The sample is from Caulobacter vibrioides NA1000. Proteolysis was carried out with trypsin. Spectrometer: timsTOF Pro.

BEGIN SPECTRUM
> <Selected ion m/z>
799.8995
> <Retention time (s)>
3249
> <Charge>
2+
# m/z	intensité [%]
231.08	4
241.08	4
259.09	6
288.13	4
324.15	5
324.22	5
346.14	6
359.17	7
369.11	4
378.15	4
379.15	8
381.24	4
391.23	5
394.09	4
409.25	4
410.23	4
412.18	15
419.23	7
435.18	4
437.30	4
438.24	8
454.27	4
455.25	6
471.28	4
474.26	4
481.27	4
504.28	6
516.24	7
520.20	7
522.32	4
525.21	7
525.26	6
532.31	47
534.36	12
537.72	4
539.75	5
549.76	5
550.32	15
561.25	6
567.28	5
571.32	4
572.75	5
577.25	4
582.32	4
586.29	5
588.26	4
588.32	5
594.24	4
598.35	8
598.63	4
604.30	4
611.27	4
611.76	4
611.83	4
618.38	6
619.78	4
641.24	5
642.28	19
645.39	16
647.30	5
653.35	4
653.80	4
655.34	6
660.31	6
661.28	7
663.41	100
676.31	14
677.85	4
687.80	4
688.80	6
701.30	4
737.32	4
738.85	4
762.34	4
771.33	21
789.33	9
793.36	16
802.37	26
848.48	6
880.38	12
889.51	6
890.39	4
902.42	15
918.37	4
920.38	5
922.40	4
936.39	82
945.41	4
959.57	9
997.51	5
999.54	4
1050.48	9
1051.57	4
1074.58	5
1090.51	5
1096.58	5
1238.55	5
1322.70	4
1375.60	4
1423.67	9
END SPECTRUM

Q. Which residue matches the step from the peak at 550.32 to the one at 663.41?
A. gap=113.09; residue=leucine or isoleucine (L/I); residue mass=113.08

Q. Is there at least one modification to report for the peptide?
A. Nope.

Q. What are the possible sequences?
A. EPPILLPGAADFTEE, very high

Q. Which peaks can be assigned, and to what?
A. {"y2-H2O": 259.09, "b3": 324.15, "y3": 378.15, "PGAAD internal": 412.18, "b4-H2O": 419.23, "a5": 522.32, "y4": 525.21, "b5-H2O": 532.31, "PPILL internal": 534.36, "b5": 550.32, "b6-H2O": 645.39, "b6": 663.41, "y9-H2O": 918.37, "y9": 936.39, "b10": 959.57, "b11": 1074.58, "b13": 1322.70}

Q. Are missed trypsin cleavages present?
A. No missed sites.

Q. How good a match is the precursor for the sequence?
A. Error -1.9 ppm vs. calculated m/z 799.9011.

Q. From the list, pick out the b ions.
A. b3, b5, b6, b10, b11 and b13.

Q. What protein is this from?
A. Probable GTP-binding protein EngB (engB, B8H1E7), residues 10 to 24.